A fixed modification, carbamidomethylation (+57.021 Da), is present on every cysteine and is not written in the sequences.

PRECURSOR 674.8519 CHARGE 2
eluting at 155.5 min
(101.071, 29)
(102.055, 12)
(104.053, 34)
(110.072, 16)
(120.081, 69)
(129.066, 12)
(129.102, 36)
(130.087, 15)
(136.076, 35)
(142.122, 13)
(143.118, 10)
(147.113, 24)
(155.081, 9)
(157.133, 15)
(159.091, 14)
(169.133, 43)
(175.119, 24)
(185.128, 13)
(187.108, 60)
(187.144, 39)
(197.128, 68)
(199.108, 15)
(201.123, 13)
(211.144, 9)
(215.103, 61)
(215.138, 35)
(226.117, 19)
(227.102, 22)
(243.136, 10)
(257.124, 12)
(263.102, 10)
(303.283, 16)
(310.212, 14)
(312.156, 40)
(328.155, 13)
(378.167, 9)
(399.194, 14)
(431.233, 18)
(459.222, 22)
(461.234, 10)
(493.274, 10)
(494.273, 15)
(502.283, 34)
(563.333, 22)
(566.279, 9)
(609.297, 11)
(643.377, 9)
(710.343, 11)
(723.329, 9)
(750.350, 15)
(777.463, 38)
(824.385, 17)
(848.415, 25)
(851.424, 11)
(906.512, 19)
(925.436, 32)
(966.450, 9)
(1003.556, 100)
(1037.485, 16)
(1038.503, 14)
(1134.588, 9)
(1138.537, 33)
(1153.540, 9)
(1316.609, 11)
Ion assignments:
mz,ion
101.071,immonium Q
102.055,immonium E
104.053,immonium M
120.081,immonium F
175.119,y1+
187.108,a2+
215.103,b2+
493.274,y8-H2O++
502.283,y8++
563.333,y4+
777.463,y6+
906.512,y7+
1003.556,y8+
1134.588,y9+
Peptide candidates: {"DVMPETIFQIR": "very high, 99%"}
Modifications: none | Chemical formula: C60H97N15O18S | Precursor mass error: +2.6 ppm | Explained intensity: 36% | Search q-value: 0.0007 | Taxon: Homo sapiens

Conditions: Organism of origin: Homo sapiens. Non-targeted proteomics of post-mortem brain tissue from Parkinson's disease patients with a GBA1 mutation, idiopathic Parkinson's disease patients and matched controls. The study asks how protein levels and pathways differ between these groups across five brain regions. Recorded for this sample: material: brain tissue; clinical group: idiopathic Parkinson's disease. Enzymatic digestion was performed using trypsin. Recorded with HCD fragmentation (instrument: Q Exactive HF).